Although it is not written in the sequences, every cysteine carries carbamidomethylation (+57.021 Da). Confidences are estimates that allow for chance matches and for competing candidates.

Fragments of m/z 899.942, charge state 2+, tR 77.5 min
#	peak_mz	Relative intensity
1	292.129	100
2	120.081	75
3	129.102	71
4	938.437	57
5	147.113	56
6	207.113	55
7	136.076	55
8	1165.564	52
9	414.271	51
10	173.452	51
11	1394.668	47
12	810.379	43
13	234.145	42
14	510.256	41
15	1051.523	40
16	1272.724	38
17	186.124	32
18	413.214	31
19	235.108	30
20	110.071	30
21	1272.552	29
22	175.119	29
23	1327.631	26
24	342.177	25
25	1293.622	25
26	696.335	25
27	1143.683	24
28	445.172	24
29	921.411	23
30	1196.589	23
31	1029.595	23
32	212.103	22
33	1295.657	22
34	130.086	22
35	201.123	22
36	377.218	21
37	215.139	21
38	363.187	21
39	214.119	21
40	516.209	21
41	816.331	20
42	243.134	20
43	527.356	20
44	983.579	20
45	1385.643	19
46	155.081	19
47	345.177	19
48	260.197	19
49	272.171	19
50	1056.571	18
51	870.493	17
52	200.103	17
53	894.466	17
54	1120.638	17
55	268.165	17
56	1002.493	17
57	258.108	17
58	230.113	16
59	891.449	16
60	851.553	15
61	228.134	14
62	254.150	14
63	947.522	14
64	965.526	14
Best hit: SFGLTQNIQNWFESK - confident
Mods: none; Elemental formula: C82H119N21O25; Bonds covered: 13 of 14; Taxon: Sulfurospirillum multivorans
What each peak is: {"imm(F)": 120.081, "y1-H2O": 129.102, "y1-NH3": 130.086, "y1": 147.113, "a2": 207.113, "internal TQ-H2O": 212.103, "internal LT": 215.139, "internal NI": 228.134, "internal TQ": 230.113, "y2": 234.145, "b2": 235.108, "b3": 292.129, "y3-H2O": 345.177, "y3": 363.187, "y4": 510.256, "y5": 696.335, "y6": 810.379, "y7-NH3": 921.411, "y7": 938.437, "y8": 1051.523, "y9": 1165.564, "y10": 1293.622, "y11": 1394.668}

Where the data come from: Species in the dataset: Sulfurospirillum multivorans and Sulfurospirillum cavolei NBRC 109482. Digestion enzyme: trypsin. Fragmentation was carried out by HCD, with Orbitrap Fusion as the instrument.